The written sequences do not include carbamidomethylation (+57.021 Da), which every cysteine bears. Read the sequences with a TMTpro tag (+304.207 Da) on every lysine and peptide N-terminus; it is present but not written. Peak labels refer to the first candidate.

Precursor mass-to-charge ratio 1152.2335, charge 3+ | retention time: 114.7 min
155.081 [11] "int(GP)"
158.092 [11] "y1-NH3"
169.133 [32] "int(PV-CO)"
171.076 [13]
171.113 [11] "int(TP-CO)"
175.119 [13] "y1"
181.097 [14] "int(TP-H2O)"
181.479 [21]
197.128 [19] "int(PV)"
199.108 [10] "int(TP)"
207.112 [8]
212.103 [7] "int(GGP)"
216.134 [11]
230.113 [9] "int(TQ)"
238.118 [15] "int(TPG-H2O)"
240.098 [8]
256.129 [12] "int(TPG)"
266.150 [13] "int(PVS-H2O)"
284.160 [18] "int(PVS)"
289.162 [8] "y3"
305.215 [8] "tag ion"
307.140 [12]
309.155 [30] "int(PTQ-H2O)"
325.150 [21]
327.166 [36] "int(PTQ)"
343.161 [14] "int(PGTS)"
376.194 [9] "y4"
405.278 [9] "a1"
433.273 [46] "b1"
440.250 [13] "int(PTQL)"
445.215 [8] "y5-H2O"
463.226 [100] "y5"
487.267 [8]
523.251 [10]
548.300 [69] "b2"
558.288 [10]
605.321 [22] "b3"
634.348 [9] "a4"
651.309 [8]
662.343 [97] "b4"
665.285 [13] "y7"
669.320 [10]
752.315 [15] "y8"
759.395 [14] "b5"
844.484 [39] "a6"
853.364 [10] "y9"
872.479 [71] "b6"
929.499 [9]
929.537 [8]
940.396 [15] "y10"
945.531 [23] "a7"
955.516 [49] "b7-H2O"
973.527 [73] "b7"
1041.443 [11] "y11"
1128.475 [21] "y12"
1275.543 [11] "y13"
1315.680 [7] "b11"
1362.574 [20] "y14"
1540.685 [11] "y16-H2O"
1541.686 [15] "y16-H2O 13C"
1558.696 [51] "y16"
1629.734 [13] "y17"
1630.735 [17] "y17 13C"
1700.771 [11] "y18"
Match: QN(+0.98)GGPLTPGTSPTQLAAPVSFSTSTSSDSSGGR (confidence 0.98)
PTMs: deamidation on N2
Theoretical neutral mass: 3453.6820 Da
Error: -1.0 ppm
Bonds covered: 23 of 32
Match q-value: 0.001
From protein: Protein bassoon (Bsn, O88737)
Protein positions: 1314-1346
Organism: Mus musculus
Measured neutral mass: 3453.679 Da

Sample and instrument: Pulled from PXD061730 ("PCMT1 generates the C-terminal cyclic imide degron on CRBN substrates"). The study covers Homo sapiens and Mus musculus. Peptides were produced with trypsin as the protease. Instrument and fragmentation method: Orbitrap Eclipse, HCD.